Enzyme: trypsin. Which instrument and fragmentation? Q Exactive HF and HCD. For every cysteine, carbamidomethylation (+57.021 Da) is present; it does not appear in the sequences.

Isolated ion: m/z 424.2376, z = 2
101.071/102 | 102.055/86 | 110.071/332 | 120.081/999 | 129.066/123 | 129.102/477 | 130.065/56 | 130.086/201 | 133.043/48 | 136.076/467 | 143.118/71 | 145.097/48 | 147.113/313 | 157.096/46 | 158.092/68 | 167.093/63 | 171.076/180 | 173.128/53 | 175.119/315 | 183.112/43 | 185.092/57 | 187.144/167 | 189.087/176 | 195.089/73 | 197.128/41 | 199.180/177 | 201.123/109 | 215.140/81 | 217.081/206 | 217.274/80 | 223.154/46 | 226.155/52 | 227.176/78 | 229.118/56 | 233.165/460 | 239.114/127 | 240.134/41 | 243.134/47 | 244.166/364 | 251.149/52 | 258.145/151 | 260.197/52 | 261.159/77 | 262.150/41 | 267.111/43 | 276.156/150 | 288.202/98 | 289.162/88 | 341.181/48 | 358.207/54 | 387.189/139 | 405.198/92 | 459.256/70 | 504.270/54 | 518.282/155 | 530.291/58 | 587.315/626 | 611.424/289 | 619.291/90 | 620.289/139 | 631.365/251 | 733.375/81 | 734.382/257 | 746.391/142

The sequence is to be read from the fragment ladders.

With a charge of 2+, the precursor at m/z 424.2376 amounts to 846.461 Da as a neutral molecule.

Series: y; read from: C-terminus; start: water plus a proton (19.018):
y1 147.113: +128.095 = K
y2 244.166: +97.053 = P
y3 358.207: +114.041 = N
y4 459.256: +101.049 = T
y5 530.291: +71.035 = A
y6 587.315: +57.024 = G
y7 734.382: +147.067 = F
Delta mass, final y ion to intact peptide (MH+): 113.09 = L/I

Answer: the peptide is LFGATNPK, with calculated mass 846.460 Da. The masses do not tell L from I, so that choice is not read from the ladders.

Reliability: almost certain, 99%
Ion assignments: 120.081 [imm F] | 129.102 [y1-H2O] | 130.086 [y1-NH3] | 147.113 [y1] | 226.155 [y2-H2O] | 233.165 [a2] | 244.166 [y2] | 261.159 [b2] | 341.181 [y3-NH3] | 358.207 [y3] | 459.256 [y4] | 530.291 [y5] | 587.315 [y6] | 734.382 [y7]
Likely interfering peptide: TDLLEEK, charge 2, m/z 424.22; its peaks: 217.081 [b2] | 276.156 [y2] | 405.198 [y3] | 518.282 [y4] | 631.365 [y5] | 746.391 [y6]